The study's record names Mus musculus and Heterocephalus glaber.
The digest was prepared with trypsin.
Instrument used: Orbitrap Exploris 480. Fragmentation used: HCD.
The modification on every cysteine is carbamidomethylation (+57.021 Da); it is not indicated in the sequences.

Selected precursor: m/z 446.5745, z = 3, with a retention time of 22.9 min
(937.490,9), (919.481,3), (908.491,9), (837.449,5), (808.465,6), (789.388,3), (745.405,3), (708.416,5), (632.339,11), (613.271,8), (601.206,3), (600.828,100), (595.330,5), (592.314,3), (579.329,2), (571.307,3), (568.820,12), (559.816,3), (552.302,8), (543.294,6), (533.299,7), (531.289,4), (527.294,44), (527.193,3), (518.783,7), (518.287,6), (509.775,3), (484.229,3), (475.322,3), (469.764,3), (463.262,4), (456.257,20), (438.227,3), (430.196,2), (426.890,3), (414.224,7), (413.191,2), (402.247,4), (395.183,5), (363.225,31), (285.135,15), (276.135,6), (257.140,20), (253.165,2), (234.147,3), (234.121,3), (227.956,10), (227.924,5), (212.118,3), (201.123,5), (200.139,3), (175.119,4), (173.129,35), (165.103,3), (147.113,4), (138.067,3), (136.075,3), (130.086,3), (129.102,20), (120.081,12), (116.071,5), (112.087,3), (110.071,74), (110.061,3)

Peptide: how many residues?
11 amino acid residues.

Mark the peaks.
116.071: y1 +P | 456.257: y4 +PSR | 363.225: y6^2+ +LR | 463.262: y8^2+ +AE | 527.294: y9^2+ +Q | 600.828: y10^2+ +F | 285.135: b2 +HF | 413.191: b3 +Q | 484.229: b4 +A | 613.271: b5 +E | 595.330: y5-NH3 | 708.416: y6-NH3 | 908.491: y8-NH3 | 518.287: y9-H2O^2+ | 518.783: y9-NH3^2+ | 592.314: y10-NH3^2+ | 395.183: b3-H2O | 257.140: a2 | 276.135: internal-FQ | 110.071: imm(H) | 112.087: imm(R-NH3) | 120.081: imm(F)

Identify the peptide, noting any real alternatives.
HFQAELRPSRP
Confidence in the match: very high, 99%

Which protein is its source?
Cytochrome P450 1A (GW7_12191, G5BEE9, Heterocephalus glaber), residues 496 to 506.

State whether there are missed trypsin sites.
Missed sites: 0.